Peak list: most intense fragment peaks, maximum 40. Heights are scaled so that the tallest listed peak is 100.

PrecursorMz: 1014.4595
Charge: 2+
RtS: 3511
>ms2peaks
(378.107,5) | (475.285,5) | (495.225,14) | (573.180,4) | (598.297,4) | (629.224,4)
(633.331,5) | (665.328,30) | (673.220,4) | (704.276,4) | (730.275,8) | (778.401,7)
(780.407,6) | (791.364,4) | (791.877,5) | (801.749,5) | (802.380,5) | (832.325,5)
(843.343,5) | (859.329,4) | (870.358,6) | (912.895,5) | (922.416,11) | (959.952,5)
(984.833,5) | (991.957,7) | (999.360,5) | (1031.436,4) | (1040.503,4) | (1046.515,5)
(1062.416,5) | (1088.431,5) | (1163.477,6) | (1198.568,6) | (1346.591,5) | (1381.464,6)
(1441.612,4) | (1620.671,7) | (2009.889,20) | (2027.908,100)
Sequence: SVTC(+57.02)EGNQWTSLGLSC(+57.02)TK
Confidence in the match: 90%
Alternative assignments: none
Chemical formula: C83H134N24O31S2; Matched intensity: 52%; Backbone bonds with an ion: 5 of 17; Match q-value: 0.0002; Precursor neutral mass: 2026.904 Da
Peak labels: y4 = 495.225; y6 = 665.328; y7 = 778.401; b9 = 1062.416; b10 = 1163.477; y16-17^2 = 912.895; b7-18 = 730.275; b8-17 = 859.329; b12-17 = 1346.591; precursor = 2027.908

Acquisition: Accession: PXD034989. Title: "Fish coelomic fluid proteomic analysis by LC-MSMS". Digestion: trypsin. For these measurements the instrument was timsTOF Pro.